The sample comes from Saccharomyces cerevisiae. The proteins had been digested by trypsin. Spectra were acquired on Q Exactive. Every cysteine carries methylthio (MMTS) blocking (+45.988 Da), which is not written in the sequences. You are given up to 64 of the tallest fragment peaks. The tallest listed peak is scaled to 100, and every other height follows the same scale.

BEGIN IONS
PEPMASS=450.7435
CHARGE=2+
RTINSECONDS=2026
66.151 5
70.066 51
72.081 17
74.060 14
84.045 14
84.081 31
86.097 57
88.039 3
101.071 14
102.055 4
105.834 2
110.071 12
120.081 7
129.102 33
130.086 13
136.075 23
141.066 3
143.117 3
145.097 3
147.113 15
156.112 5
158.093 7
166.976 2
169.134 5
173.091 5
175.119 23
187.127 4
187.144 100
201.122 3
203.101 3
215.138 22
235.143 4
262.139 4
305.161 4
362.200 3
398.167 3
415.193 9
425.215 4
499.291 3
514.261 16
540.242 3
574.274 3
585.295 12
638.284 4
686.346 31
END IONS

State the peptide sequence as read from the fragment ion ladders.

For the precursor at m/z 450.7435 in charge state 2+, the neutral mass is 899.472 Da.

The y series is read from the C-terminus and starts from water plus a proton (19.018):
y1 147.113: +128.095 = K
y2 262.139: +115.026 = D
y3 415.193: +153.054 = H(+15.99)
y4 514.261: +99.068 = V
y5 585.295: +71.034 = A
y6 686.346: +101.051 = T
Gap between the last y ion and the whole peptide (MH+): 214.13 = a gap, perhaps L/I + T

Reading, N- to C-terminus: [214.13]TAVH[+15.9949]DK (unresolved stretches are given as masses).

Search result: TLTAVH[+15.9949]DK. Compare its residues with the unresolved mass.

- TL: calculated 214.132, observed 214.13
The peptide's calculated mass is 899.471 Da.

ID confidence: fairly confident
Matched peaks: imm V = 72.081 | a1+ = 74.060 | imm K-NH3 = 84.081 | imm L/I = 86.097 | imm D = 88.039 | imm H = 110.071 | y1-H2O+ = 129.102 | y1-NH3+ = 130.086 | int. TA-CO = 145.097 | y1+ = 147.113 | int. TA = 173.091 | a2+ = 187.144 | b2+ = 215.138 | y2+ = 262.139 | y3-NH3+ = 398.167 | y3+ = 415.193 | int. TAVH[+15.9949] = 425.215 | y4+ = 514.261 | y5+ = 585.295 | y6+ = 686.346